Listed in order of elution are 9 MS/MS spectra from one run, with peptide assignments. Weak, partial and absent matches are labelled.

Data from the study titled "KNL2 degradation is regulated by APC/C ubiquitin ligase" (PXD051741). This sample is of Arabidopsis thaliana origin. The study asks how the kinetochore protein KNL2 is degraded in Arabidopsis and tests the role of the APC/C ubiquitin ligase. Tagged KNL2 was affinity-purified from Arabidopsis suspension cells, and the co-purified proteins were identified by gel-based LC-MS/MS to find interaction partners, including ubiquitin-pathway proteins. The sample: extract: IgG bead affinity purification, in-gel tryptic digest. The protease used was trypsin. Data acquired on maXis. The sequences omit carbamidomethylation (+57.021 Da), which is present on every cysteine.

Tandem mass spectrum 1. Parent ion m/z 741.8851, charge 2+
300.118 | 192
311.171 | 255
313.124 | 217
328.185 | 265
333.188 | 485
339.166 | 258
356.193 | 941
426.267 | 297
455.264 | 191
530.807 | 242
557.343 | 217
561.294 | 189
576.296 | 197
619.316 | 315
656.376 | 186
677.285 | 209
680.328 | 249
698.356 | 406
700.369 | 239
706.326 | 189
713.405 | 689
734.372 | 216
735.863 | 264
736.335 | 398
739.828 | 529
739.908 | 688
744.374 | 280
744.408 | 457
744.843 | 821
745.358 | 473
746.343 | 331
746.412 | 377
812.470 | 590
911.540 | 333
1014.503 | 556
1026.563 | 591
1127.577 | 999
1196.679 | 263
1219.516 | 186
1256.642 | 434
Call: NLQLSQTHVEASR, 0.90
Explained peaks: {"333.19": "y3", "339.17": "b3-NH3", "356.19": "b3", "561.29": "y5", "619.32": "y11-H2O^2", "698.36": "y6", "1014.50": "y9", "1127.58": "y10"}
Apparently also in the isolation window: VGQAVDVVGQAGRPK (2+), giving y7 713.41, y8 812.47, y9 911.54, y10 1026.56, y12 1196.68

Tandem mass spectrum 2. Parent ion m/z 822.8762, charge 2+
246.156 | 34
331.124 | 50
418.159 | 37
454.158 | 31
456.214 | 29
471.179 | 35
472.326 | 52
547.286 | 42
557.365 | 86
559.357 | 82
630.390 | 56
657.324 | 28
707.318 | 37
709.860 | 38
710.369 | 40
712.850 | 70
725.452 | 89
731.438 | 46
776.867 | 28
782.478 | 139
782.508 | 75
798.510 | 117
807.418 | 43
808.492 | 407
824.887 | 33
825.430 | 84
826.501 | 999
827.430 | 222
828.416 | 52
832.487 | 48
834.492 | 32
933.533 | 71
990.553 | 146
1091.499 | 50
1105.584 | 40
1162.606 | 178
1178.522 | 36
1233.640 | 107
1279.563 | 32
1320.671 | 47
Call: AFFTSGGSDANDTQVK, 0.60
Explained peaks: {"1091.50": "y11", "1178.52": "y12", "1279.56": "y13"}

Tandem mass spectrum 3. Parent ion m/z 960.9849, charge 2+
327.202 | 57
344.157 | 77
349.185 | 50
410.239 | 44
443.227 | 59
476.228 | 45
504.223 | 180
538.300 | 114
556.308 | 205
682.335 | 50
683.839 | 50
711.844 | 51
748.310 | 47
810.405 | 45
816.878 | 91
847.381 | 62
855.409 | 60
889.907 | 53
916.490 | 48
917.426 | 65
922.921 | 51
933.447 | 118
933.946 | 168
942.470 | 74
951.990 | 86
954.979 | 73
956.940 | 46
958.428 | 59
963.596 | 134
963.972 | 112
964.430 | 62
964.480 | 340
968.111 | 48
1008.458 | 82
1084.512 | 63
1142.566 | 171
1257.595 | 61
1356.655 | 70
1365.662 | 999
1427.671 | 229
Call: IVNTQPFISDDASLASSR, 0.60
Explained peaks: {"327.20": "b3", "344.16": "int(NTQ)", "349.19": "y3", "410.24": "b4-H2O", "443.23": "int(VNTQ)", "538.30": "b5-H2O", "556.31": "b5", "1008.46": "y10", "1365.66": "y13"}

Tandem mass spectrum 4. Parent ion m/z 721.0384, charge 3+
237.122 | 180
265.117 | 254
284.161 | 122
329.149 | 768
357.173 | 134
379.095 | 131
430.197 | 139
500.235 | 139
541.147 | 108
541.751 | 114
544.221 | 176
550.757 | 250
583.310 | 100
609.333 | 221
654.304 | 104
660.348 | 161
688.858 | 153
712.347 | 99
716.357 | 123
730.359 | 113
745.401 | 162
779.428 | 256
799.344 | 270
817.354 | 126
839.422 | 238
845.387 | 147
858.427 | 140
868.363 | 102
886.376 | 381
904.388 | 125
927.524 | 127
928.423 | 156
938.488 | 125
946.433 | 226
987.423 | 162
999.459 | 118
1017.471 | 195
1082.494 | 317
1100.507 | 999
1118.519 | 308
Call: NELDTVLGPGVQVTEPDLHK, 0.45 or NEIDTVLGPGVQVTEPDLHK, 0.45
The I/L forms fit the peaks equally well.
Explained peaks (top candidate): {"357.17": "b3", "583.31": "y10^2", "609.33": "y5", "654.30": "b6-H2O", "660.35": "y12^2", "688.86": "y13^2", "745.40": "y14^2", "839.42": "y7", "938.49": "y8"}

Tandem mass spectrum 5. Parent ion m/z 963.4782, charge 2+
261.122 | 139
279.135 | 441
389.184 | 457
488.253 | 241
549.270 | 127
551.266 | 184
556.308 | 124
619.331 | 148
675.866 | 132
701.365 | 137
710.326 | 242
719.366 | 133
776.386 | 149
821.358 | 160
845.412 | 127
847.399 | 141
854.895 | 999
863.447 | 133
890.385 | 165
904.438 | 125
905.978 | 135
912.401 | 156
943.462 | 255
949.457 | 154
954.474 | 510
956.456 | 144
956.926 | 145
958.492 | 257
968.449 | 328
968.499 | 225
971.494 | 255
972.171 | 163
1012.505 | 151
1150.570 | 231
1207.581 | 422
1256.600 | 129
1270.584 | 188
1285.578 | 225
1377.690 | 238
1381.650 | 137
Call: YIGSGAGLGSEALMELETK, 0.90
Explained peaks: {"549.27": "b6", "619.33": "y5", "701.37": "b8-H2O", "719.37": "b8", "776.39": "b9", "845.41": "b10-H2O", "863.45": "y7", "954.47": "precursor-H2O^2", "1150.57": "y10", "1207.58": "y11", "1377.69": "y13"}

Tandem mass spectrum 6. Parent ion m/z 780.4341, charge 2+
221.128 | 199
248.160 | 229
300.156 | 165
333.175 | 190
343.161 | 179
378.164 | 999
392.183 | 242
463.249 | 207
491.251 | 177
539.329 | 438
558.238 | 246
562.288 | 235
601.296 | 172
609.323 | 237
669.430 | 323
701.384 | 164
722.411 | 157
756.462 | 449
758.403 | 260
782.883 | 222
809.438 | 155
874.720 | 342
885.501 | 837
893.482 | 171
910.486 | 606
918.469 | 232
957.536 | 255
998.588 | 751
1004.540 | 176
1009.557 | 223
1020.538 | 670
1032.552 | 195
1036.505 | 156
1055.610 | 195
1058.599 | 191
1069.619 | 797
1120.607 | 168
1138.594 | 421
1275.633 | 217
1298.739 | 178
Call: VYDIAIESPLQLAK, 0.90
Explained peaks: {"300.16": "int(DIA)", "378.16": "b3", "392.18": "int(YDI)", "491.25": "b4", "562.29": "b5", "669.43": "y6", "756.46": "y7", "885.50": "y8", "998.59": "y9", "1069.62": "y10"}

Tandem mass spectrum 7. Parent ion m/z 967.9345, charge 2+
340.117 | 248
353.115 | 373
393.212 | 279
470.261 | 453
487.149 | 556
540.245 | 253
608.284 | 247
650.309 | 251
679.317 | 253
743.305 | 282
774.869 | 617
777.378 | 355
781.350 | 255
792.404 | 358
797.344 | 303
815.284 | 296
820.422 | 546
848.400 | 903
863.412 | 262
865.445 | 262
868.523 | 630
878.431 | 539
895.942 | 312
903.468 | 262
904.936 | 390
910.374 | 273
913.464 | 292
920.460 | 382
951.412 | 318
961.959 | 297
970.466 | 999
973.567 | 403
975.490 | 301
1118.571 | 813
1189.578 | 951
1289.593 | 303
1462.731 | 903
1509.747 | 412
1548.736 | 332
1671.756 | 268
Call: FFANQALQSIDNVM[Oxidation]M[Oxidation]SS, 0.90
Explained peaks: {"340.12": "y3", "487.15": "y4", "608.28": "b5", "679.32": "b6", "792.40": "b7", "815.28": "y7", "910.37": "y8-H2O", "920.46": "b8", "951.41": "y9-CH4SO"}

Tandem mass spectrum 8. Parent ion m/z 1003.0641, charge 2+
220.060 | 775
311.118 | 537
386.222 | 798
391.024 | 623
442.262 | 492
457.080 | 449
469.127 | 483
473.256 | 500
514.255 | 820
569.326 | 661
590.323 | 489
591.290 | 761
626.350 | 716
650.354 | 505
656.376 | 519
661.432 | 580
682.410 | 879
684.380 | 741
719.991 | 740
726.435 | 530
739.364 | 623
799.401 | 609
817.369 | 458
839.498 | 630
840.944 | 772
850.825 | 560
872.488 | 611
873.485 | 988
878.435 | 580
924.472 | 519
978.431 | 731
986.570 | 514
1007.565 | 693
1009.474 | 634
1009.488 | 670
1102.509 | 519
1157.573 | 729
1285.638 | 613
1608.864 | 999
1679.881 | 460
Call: VILAPILQMLNDPNQAVR, 0.90
Explained peaks: {"684.38": "y6", "799.40": "y7", "1009.49": "y9-NH3", "1157.57": "y10", "1285.64": "y11", "1608.86": "y14", "1679.88": "y15"}

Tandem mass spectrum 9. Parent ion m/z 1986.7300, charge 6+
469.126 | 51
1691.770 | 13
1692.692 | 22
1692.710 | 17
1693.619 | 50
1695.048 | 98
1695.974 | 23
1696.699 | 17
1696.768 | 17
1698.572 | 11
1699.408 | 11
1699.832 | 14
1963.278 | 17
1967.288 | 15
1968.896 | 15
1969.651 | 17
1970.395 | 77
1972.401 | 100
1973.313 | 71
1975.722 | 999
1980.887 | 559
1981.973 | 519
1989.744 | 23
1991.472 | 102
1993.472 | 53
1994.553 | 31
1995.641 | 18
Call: no confident match